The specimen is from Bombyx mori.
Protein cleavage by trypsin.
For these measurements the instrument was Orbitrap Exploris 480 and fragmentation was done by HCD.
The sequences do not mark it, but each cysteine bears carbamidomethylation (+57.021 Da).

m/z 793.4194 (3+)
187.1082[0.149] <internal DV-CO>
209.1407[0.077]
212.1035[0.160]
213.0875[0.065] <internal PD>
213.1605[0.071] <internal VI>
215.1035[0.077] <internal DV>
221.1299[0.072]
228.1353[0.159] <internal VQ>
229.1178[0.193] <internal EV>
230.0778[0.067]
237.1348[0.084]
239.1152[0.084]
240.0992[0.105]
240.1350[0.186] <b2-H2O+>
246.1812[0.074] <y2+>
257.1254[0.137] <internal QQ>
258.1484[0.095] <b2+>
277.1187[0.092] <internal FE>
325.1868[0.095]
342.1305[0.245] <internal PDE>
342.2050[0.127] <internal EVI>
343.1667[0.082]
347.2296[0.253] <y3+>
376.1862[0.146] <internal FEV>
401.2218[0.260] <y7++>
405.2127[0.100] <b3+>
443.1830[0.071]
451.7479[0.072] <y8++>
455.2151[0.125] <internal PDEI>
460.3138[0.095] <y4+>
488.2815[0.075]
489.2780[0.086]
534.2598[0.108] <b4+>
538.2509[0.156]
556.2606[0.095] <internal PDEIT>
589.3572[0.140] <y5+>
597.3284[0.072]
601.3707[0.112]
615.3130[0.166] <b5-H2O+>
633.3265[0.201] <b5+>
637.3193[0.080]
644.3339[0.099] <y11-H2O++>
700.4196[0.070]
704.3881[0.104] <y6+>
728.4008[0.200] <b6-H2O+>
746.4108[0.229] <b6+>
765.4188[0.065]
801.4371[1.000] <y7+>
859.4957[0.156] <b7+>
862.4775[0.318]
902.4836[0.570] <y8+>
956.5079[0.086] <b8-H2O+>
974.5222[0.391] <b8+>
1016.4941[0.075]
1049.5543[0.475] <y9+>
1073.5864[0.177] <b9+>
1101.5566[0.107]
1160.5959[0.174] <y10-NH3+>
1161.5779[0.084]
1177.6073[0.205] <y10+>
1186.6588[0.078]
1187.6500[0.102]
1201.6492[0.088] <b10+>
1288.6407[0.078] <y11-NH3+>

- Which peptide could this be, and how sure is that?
    EKFEVILDVQQFTPDEITVK [almost certain, 99%]

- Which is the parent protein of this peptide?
  Heat shock protein 1 (778468, Q1HPN2), residues 77 to 96.

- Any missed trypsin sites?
  No cut occurred after K2, so the count is 1.

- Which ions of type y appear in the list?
  y2, y3, y4, y5, y6, y7, y8, y9 and y10.